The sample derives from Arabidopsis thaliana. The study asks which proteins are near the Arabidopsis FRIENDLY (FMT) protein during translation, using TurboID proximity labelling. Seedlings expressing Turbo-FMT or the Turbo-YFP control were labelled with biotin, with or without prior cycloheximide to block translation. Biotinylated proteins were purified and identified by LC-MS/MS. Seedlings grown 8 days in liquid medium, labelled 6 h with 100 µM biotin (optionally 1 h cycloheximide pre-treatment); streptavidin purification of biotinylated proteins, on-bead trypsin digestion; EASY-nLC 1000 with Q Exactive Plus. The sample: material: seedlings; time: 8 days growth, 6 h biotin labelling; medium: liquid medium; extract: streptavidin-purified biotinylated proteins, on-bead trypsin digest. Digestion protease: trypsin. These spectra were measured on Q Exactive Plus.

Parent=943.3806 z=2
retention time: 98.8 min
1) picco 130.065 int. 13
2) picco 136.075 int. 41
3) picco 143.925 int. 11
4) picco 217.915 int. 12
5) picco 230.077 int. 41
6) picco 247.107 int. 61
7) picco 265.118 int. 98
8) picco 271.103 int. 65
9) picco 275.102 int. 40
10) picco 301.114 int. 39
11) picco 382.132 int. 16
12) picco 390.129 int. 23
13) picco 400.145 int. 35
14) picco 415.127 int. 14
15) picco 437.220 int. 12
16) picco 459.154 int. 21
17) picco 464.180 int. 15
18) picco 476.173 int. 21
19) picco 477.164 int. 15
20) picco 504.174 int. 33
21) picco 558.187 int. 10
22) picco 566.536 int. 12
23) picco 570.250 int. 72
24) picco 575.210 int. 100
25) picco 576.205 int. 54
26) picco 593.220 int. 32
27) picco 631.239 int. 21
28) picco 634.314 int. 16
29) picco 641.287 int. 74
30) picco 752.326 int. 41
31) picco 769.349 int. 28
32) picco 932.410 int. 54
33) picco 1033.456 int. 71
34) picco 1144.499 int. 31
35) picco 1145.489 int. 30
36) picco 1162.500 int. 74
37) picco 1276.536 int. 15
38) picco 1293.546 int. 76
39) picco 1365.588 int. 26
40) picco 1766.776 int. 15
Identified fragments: 271.103 y2 +HD; 400.145 y3 +E; 570.250 y5 +GL; 641.287 y6 +A; 769.349 y7 +Q; 932.410 y8 +Y; 1033.456 y9 +T; 1162.500 y10 +E; 1293.546 y11 +M; 593.220 b5; 382.132 y3-H2O; 752.326 y7-NH3; 275.102 b2-H2O; 390.129 b3-H2O; 504.174 b4-H2O; 575.210 b5-H2O; 265.118 a2; 230.077 internal DN; 301.114 internal DNA; 464.180 internal YDNA; 136.075 immonium Y
Match: EYDNAMETYQAGLEHD
P(correct): 0.99
PTMs: none
Molecular formula: C79H112N20O32S
Calculated mass: 1884.7472 Da
Cleavages seen: 9 of 15
Measured neutral mass: 1884.747 Da
Specificity: one end was not made by the enzyme
Order taken from the database: E1-A5, G12-L13, H15-D16